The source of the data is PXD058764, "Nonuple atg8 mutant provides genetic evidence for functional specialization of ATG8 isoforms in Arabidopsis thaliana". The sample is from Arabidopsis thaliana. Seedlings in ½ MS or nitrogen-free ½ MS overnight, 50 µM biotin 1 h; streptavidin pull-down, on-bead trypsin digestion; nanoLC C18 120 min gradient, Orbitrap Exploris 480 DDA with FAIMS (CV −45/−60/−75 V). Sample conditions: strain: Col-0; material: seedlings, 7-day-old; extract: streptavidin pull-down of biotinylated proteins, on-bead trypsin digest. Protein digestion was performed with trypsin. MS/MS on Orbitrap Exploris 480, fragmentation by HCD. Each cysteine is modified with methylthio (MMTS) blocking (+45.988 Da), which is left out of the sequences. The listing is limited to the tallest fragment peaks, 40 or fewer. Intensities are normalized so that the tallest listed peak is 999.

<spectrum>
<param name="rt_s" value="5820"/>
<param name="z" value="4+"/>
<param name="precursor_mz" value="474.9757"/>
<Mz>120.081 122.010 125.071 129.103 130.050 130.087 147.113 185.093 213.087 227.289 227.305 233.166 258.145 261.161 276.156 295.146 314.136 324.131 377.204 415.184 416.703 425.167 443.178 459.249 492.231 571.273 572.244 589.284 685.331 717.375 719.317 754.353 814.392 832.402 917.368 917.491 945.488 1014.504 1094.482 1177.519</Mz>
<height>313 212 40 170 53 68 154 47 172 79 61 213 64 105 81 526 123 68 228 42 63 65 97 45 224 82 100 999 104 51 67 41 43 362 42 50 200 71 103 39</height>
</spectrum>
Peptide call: LFTFHADICTLPDTEK (prob. 0.99)
Modifications: only the fixed ones; Error: -3.2 ppm; Protein match: Albumin (ALB, P02769); Protein's organism: Bos taurus; Precursor neutral mass: 1895.874 Da
Marked peaks: 589.284 (y5); 295.146 (y5(2+)); 832.402 (b7); 120.081 (immonium F); 377.204 (y3); 492.231 (y4); 233.166 (a2); 945.488 (b8); 213.087 (int PD); 129.103 (y1-H2O); 147.113 (y1); 314.136 (int PDT); 261.161 (b2); 1094.482 (b9); 443.178 (int PDTE); 571.273 (y5-H2O); 276.156 (y2); 130.087 (y1-NH3); 324.131 (int HAD); 258.145 (y2-H2O); 416.703 (b7(2+)); 717.375 (b6); 917.491 (a8); 185.093 (int PD-CO); 814.392 (b7-H2O); 1177.519 (b10-H2O)